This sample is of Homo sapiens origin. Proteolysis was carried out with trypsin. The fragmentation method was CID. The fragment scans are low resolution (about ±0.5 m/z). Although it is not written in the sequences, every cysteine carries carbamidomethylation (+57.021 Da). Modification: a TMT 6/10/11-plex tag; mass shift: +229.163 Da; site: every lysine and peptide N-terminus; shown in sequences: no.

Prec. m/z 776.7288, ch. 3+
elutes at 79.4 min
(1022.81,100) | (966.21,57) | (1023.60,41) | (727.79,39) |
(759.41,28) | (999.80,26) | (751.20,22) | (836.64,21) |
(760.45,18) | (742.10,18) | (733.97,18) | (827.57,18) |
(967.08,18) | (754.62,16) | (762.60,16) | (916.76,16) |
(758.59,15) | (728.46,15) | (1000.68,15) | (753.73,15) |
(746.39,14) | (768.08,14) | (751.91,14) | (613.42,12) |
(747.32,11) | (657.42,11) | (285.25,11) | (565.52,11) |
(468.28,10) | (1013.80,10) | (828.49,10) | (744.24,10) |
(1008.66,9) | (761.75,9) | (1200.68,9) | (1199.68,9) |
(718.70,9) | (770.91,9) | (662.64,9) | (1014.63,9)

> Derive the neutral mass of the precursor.
Result 2327.165 Da; calc: (m/z − 1.00728) × 3.

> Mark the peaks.
285.25 -> y2, 565.52 -> y7^2, 613.42 -> b4, 657.42 -> y5, 727.79 -> b15^3, 751.20 -> y10^2, 770.91 -> precursor-H2O^3, 827.57 -> b6, 828.49 -> b6 iso1, 836.64 -> b11^2, 916.76 -> b12^2, 966.21 -> b13^2, 999.80 -> y15^2, 1022.81 -> b14^2, 1199.68 -> b9

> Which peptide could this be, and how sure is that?
1. TPANLTPCDKDCVLHE - 99%

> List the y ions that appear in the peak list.
y2, y5, y7, y10 and y15.

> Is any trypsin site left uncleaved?
1 skipped, after K10.

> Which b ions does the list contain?
b4, b6, b9, b11, b12, b13, b14 and b15.

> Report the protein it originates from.
Isoform 4 of Cell cycle regulator of non-homologous end joining (CYREN, Q9BWK5-4), residues 54 to 69.